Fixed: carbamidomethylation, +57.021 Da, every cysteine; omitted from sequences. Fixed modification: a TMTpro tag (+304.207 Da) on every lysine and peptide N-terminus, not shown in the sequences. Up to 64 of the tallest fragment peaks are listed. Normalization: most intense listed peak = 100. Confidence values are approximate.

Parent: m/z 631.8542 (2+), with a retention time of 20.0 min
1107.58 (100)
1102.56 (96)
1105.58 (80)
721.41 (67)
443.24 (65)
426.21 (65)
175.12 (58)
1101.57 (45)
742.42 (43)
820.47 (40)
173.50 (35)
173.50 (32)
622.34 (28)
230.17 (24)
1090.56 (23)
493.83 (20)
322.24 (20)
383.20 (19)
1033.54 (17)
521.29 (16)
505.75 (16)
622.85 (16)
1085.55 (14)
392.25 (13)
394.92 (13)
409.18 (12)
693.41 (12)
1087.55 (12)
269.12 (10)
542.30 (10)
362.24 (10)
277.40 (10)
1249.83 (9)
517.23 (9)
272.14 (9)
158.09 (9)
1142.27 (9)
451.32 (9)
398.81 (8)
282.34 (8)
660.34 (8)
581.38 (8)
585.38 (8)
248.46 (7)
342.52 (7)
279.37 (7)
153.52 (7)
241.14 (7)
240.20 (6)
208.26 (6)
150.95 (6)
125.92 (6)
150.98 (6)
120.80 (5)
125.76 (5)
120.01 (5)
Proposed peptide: SETVVPGNR (prob. 0.99)
Modifications: only the fixed ones | Molecular formula: C47[13C]7H92N14[15N]2O18 | Precursor mass error: -1.0 ppm | Intensity explained: 38% | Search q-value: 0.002 | Protein match: PHD finger protein 1 (Phf1, A0ABK0KW73) | Location: 95-103 | Protein's organism: Rattus norvegicus | Neutral mass: 1261.694 Da
Interpreted peaks: [(158.09, "y1-NH3"), (175.12, "y1"), (269.12, "int. PGN"), (272.14, "y2-NH3"), (392.25, "b1"), (426.21, "y4-NH3"), (443.24, "y4"), (521.29, "b2"), (542.30, "y5"), (622.34, "b3"), (622.85, "parent-H2O^2+"), (693.41, "a4"), (721.41, "b4"), (742.42, "y7"), (820.47, "b5")]

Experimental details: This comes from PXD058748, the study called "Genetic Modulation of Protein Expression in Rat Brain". The sample was taken from Rattus norvegicus. Sample details: material: whole brain. The digesting enzyme was trypsin. Fragment spectra were generated by HCD and measured on Orbitrap Fusion.